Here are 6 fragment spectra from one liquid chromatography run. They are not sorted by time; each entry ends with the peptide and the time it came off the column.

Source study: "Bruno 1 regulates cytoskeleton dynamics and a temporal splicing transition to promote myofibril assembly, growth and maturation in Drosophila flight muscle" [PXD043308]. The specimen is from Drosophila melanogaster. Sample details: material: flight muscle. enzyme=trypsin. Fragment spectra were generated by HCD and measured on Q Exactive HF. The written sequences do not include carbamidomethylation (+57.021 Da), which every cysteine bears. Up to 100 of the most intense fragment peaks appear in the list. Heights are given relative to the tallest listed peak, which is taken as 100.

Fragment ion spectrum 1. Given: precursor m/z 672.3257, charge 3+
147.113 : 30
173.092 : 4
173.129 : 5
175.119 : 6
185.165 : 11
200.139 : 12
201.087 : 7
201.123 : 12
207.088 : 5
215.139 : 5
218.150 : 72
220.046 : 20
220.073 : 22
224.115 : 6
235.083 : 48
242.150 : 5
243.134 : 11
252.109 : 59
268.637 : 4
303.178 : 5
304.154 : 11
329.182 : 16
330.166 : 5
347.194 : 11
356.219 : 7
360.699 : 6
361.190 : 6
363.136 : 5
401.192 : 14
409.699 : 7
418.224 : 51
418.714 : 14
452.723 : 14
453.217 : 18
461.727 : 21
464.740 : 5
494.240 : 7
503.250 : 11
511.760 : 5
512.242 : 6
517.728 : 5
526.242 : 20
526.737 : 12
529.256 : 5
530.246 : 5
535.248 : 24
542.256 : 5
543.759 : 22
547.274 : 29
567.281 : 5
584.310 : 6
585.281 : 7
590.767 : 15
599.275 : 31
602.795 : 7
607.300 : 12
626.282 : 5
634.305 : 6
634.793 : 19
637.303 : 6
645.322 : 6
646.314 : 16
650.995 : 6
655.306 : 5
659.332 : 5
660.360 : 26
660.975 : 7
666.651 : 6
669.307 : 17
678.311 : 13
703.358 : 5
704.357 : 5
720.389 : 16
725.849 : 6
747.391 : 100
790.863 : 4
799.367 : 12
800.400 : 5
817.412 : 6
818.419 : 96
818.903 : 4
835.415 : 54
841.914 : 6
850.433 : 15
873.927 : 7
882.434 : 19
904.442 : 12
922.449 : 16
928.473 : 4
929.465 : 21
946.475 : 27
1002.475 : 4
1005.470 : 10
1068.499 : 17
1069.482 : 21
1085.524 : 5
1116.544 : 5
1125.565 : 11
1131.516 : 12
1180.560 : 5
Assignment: NHQRALDSM(ox)QASLEAEAK
Estimated confidence: 99%
Alternative assignments: -
Annotated peaks: 147.113 is y1, 173.092 is internal-EA-28, 200.139 is y2-18, 201.087 is internal-EA, 201.123 is y2-17, 215.139 is internal-LE-28, 218.150 is y2, 224.115 is a2, 235.083 is b2-17, 243.134 is internal-LE, 252.109 is b2, 268.637 is b4^2+, 304.154 is b5^2+, 329.182 is y3-18, 330.166 is y3-17, 347.194 is y3, 360.699 is b6^2+, 363.136 is b3-17, 409.699 is b7-17^2+, 418.224 is y4, 452.723 is b8-18^2+, 453.217 is b8-17^2+, 461.727 is b8^2+, 464.740 is y9-18^2+, 526.242 is b9-18^2+, 526.737 is b9-17^2+, 529.256 is y5-18, 530.246 is y5-17, 535.248 is b9^2+, 547.274 is y5, 590.767 is b10-17^2+, 599.275 is b10^2+, 607.300 is b5, 626.282 is b11-17^2+, 634.793 is b11^2+, 650.995 is p-64^3+, 660.360 is y6, 666.651 is p-17^3+, 669.307 is b12-18^2+, 678.311 is b12^2+, 703.358 is b6-17, 720.389 is b6, 725.849 is b13-18^2+, 747.391 is y7, 790.863 is b14-17^2+, 799.367 is b14^2+, 817.412 is b7-18, 818.419 is y8, 835.415 is b7, 850.433 is y16-64^2+, 873.927 is y16-17^2+, 882.434 is y16^2+, 904.442 is b8-18, 922.449 is b8, 928.473 is y9-18, 929.465 is y9-17, 946.475 is y9, 1069.482 is b9, 1180.560 is y11
tR = 35.7 min

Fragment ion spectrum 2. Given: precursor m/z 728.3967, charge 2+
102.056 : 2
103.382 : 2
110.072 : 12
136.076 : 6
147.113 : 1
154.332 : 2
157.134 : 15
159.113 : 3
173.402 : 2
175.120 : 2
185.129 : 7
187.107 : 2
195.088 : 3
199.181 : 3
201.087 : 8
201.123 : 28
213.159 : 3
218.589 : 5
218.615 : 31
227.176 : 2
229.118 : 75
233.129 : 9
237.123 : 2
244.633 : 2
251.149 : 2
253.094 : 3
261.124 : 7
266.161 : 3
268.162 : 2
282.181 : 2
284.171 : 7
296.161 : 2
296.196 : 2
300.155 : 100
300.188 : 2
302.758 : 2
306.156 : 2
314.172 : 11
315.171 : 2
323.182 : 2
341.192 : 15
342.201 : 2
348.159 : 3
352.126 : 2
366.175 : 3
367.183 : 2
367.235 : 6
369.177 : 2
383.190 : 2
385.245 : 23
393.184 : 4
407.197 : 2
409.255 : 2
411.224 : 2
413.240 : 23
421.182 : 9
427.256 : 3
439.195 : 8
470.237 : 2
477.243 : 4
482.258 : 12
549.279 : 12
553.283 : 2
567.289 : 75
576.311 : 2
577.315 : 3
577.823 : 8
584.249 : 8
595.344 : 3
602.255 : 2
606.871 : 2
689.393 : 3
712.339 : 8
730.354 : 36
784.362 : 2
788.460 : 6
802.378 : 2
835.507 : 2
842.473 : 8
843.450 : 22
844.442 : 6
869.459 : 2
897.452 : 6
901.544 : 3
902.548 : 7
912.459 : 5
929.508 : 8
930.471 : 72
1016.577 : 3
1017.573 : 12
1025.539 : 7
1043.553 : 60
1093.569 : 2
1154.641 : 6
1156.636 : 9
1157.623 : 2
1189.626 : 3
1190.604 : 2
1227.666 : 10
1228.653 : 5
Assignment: VEAILSIYPEGHK
Estimated confidence: 99%
Alternative assignments: -
Annotated peaks: 102.056 is imm(E), 110.072 is imm(H), 136.076 is imm(Y), 147.113 is y1, 157.134 is internal-AI-28, 185.129 is internal-AI, 195.088 is internal-GH, 199.181 is internal-IL-28, 201.087 is internal-EA, 201.123 is a2, 227.176 is internal-IL, 229.118 is b2, 233.129 is internal-YP-28, 261.124 is internal-YP, 266.161 is y2-18, 284.171 is y2, 296.161 is internal-EAI-18, 300.155 is b3, 314.172 is internal-EAI, 323.182 is y3-18, 341.192 is y3, 385.245 is a4, 413.240 is b4, 421.182 is internal-PEGH, 427.256 is internal-EAIL, 470.237 is y4, 549.279 is y5-18, 567.289 is y5, 595.344 is b6-18, 712.339 is y6-18, 730.354 is y6, 912.459 is y8-18, 930.471 is y8, 1025.539 is y9-18, 1043.553 is y9, 1156.636 is y10, 1227.666 is y11
Probably mixed in: SVIHDIVLVGGSTR, 2+, precursor 726.91. Ions: 175.120 is y1, 187.107 is b2, 477.243 is y5, 576.311 is y6, 689.393 is y7, 788.460 is y8, 901.544 is y9, 1016.577 is y10
tR = 50.6 min

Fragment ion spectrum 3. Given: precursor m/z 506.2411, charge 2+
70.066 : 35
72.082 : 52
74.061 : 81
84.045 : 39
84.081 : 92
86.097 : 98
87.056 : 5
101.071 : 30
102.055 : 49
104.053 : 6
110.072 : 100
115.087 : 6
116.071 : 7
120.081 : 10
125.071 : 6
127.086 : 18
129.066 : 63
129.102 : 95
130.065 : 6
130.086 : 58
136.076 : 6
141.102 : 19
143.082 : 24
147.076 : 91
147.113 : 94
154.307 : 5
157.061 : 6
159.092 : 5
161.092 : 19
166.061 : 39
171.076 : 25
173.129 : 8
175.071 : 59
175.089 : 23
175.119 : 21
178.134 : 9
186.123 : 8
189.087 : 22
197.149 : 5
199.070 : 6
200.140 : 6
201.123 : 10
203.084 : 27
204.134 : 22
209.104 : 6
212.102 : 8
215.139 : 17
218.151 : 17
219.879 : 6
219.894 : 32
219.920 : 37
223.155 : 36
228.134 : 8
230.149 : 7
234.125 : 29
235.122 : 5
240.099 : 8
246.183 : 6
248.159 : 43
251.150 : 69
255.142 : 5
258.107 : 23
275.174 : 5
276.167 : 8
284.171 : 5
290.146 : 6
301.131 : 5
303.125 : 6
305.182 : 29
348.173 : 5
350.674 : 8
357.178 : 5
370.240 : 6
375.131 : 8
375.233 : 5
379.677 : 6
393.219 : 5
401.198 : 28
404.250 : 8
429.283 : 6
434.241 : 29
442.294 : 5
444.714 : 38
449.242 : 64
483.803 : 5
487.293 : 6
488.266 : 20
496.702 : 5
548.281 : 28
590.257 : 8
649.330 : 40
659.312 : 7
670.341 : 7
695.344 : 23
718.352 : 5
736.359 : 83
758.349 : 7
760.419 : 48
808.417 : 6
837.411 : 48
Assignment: SSTSTNWTK
Estimated confidence: 99%
Alternative assignments: -
Annotated peaks: 74.061 is imm(T), 84.081 is imm(K-17), 87.056 is imm(N), 129.102 is y1-18, 130.086 is y1-17, 147.076 is a2, 147.113 is y1, 157.061 is b2-18, 159.092 is imm(W), 175.071 is b2, 230.149 is y2-18, 248.159 is y2, 258.107 is b3-18, 434.241 is y3, 548.281 is y4, 649.330 is y5, 718.352 is y6-18, 736.359 is y6, 837.411 is y7
tR = 26.3 min

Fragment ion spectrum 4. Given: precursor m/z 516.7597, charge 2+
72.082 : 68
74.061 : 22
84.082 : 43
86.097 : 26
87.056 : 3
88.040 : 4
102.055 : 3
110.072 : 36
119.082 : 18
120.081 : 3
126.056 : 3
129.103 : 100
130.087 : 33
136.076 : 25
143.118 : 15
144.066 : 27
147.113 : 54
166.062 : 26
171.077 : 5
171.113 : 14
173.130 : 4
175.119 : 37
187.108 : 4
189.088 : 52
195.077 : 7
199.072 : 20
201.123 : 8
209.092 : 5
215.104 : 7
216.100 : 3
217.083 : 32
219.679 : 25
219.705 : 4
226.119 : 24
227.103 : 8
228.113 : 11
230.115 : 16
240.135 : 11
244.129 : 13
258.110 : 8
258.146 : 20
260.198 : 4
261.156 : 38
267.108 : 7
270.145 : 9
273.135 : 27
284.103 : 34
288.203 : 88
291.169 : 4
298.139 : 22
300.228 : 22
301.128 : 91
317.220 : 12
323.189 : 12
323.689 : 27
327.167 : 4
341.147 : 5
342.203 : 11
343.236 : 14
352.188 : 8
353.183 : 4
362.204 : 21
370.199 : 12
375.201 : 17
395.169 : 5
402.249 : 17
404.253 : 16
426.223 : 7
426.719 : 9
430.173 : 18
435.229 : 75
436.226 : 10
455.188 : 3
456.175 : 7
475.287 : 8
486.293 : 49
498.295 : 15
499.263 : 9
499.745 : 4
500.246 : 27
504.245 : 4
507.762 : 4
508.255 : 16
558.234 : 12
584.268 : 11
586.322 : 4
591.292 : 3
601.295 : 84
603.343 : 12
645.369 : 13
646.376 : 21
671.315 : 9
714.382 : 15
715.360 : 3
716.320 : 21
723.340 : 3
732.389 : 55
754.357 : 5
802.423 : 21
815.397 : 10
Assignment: YHEQLTNK
Estimated confidence: 99%
Alternative assignments: -
Annotated peaks: 74.061 is imm(T), 84.082 is imm(K-17), 86.097 is imm(L/I), 87.056 is imm(N), 102.055 is imm(E), 110.072 is imm(H), 129.103 is y1-18, 130.087 is y1-17, 136.076 is imm(Y), 147.113 is y1, 244.129 is y2-17, 261.156 is y2, 273.135 is a2, 301.128 is b2, 362.204 is y3, 395.169 is internal-HEQ, 426.223 is y7-18^2+, 426.719 is y7-17^2+, 430.173 is b3, 435.229 is y7^2+, 475.287 is y4, 508.255 is internal-HEQL, 558.234 is b4, 586.322 is y5-17, 603.343 is y5, 671.315 is b5, 714.382 is y6-18, 715.360 is y6-17, 732.389 is y6, 754.357 is b6-18
tR = 21.6 min

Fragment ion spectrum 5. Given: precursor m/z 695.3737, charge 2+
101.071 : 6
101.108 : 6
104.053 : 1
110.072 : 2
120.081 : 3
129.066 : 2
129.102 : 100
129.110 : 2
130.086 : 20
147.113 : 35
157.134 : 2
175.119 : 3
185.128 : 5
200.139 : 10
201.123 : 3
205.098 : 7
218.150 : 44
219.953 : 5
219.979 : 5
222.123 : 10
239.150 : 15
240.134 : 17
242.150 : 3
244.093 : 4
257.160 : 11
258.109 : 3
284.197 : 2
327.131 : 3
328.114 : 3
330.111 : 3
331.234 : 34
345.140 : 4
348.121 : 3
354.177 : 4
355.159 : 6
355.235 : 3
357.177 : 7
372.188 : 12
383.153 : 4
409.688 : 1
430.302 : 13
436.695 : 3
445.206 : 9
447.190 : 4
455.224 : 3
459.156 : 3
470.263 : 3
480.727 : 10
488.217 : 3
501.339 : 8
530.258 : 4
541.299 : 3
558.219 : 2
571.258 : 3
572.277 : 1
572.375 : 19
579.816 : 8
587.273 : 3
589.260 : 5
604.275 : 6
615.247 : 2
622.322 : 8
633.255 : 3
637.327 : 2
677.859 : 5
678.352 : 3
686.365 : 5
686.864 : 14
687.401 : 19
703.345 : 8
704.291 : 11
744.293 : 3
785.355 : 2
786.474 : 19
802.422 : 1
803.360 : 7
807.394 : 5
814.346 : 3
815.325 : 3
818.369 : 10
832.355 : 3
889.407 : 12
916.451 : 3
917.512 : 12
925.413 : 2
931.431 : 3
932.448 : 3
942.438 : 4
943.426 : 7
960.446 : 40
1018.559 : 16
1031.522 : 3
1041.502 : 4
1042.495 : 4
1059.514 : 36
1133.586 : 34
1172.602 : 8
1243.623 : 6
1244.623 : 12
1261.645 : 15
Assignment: KQDTMVDAAVLAK
Estimated confidence: 99%
Alternative assignments: -
Annotated peaks: 101.071 is imm(Q), 101.108 is a1, 104.053 is imm(M), 129.102 is y1-18, 130.086 is y1-17, 147.113 is y1, 157.134 is internal-LA-28, 185.128 is internal-LA, 200.139 is y2-18, 201.123 is y2-17, 218.150 is y2, 239.150 is b2-18, 240.134 is b2-17, 242.150 is internal-AAV, 244.093 is internal-QD, 257.160 is b2, 258.109 is internal-DAA, 284.197 is internal-AVL, 327.131 is internal-QDT-18, 330.111 is internal-DTM-18, 331.234 is y3, 345.140 is internal-QDT, 348.121 is internal-DTM, 354.177 is b3-18, 355.159 is b3-17, 355.235 is internal-AAVL, 357.177 is internal-VDAA, 372.188 is b3, 409.688 is b7^2+, 430.302 is y4, 436.695 is b8-17^2+, 445.206 is b8^2+, 447.190 is internal-DTMV, 455.224 is b4-18, 480.727 is b9^2+, 501.339 is y5, 530.258 is b10^2+, 572.375 is y6, 604.275 is b5, 622.322 is b12^2+, 686.365 is p-18^2+, 686.864 is p-17^2+, 687.401 is y7, 703.345 is b6, 786.474 is y8, 818.369 is b7, 889.407 is b8, 917.512 is y9, 932.448 is a9, 942.438 is b9-18, 943.426 is b9-17, 960.446 is b9, 1018.559 is y10, 1031.522 is a10, 1041.502 is b10-18, 1042.495 is b10-17, 1059.514 is b10, 1133.586 is y11, 1172.602 is b11, 1243.623 is b12, 1244.623 is y12-17, 1261.645 is y12
tR = 42.7 min

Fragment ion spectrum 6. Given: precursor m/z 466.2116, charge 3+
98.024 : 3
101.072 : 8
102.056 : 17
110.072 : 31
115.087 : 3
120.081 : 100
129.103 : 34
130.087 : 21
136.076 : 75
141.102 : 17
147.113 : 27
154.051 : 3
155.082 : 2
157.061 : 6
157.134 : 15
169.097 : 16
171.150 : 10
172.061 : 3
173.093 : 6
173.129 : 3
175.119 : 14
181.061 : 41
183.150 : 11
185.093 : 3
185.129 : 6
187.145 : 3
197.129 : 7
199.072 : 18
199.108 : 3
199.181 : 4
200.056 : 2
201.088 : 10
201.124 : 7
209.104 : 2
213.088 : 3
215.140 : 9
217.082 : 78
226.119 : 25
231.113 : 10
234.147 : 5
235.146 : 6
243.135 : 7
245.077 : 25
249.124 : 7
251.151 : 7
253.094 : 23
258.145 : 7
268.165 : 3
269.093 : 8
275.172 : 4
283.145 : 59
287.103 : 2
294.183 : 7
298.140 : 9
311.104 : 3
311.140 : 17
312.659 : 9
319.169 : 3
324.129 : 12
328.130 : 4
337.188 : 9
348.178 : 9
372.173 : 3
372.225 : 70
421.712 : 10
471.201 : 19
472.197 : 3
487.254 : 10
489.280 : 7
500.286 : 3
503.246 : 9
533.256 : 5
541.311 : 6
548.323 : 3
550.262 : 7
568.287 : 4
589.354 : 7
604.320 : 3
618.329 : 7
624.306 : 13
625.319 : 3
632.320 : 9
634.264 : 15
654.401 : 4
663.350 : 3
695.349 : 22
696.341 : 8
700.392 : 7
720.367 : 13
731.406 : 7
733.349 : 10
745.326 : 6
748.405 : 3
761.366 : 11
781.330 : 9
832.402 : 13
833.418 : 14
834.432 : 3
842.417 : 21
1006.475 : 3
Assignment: DEFYFAHDPQK
Estimated confidence: 99%
Alternative assignments: -
Annotated peaks: 101.072 is imm(Q), 102.056 is imm(E), 110.072 is imm(H), 120.081 is imm(F), 129.103 is y1-18, 130.087 is y1-17, 136.076 is imm(Y), 147.113 is y1, 185.093 is internal-DP-28, 209.104 is internal-AH, 213.088 is internal-DP, 217.082 is a2, 226.119 is internal-PQ, 245.077 is b2, 253.094 is internal-HD, 258.145 is y2-17, 275.172 is y2, 283.145 is internal-FY-28, 311.140 is internal-FY, 312.659 is y5^2+, 324.129 is internal-AHD, 348.178 is y6^2+, 372.225 is y3, 421.712 is y7^2+, 471.201 is internal-FAHD, 487.254 is y4, 503.246 is y8^2+, 624.306 is y5, 695.349 is y6, 842.417 is y7
tR = 45.4 min